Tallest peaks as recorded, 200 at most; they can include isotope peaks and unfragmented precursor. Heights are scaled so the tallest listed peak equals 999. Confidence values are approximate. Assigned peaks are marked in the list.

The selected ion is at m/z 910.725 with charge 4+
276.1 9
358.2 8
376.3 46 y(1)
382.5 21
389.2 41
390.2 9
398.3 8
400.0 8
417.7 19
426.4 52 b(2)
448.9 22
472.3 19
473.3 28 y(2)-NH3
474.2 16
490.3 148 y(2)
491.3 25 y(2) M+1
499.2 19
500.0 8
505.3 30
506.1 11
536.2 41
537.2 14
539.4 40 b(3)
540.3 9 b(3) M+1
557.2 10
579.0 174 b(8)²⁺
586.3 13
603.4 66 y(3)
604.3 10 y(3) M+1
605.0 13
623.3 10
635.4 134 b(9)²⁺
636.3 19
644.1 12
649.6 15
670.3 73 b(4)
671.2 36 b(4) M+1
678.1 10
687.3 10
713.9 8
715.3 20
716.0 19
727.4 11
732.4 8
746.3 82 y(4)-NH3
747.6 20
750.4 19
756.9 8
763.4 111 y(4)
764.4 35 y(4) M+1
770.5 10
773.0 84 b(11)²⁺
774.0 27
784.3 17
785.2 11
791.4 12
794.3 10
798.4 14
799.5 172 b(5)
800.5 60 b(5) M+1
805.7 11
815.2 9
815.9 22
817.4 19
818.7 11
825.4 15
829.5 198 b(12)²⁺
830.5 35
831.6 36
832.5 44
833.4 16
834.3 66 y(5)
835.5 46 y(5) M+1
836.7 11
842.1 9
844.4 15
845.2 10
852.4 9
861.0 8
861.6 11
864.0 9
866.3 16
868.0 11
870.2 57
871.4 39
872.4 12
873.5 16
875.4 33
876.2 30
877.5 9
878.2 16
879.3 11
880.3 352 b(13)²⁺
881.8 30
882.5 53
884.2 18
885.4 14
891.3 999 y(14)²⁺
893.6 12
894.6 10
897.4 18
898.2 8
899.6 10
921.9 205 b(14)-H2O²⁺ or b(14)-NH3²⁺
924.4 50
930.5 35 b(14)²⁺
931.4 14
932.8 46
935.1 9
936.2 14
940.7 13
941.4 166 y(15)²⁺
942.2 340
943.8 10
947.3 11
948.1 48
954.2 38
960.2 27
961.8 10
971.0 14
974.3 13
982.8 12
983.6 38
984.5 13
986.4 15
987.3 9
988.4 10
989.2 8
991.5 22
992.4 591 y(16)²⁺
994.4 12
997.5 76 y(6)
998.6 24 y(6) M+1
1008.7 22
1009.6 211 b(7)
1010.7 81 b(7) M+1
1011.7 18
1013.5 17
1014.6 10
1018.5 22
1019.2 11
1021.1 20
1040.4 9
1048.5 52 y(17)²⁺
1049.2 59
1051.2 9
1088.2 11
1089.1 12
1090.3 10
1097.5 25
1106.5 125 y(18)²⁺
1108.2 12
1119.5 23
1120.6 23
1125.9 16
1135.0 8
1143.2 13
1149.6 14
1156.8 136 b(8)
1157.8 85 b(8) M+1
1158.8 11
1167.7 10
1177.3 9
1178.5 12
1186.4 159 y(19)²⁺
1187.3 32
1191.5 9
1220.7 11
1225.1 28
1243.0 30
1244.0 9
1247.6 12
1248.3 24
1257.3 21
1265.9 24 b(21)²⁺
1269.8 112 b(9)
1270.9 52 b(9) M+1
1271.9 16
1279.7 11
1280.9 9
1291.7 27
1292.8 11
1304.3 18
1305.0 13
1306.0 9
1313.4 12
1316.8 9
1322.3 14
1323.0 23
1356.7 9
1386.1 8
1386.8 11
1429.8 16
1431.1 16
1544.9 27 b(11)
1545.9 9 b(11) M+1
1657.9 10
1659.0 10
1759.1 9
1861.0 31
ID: (+229.16)-PVLMEPIFLC(+57.02)DITTPQEAMGGIYAC(+57.02)LNK(+229.16)
Certainty: 99%
Modified residues: a TMT 6/10/11-plex tag on the N-terminus, carbamidomethylation on C10, carbamidomethylation on C25 and a TMT 6/10/11-plex tag on K28
Formula: C157[13C]8H265N35[15N]2O46S4
Cleavages seen: 19 of 27
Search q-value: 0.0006

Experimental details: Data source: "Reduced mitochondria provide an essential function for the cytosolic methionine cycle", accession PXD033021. The sample derives from Paratrimastix pyriformis. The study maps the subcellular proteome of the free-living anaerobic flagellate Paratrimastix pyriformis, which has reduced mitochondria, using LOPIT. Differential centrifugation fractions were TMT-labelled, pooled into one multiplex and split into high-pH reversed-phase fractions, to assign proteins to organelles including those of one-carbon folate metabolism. The sample: material: cells; tmt channels: differential centrifugation subcellular fractions (LOPIT). The proteins were cleaved with trypsin. Instrument: Orbitrap Fusion, CID. MS2 resolution: low (0.5 m/z tolerance).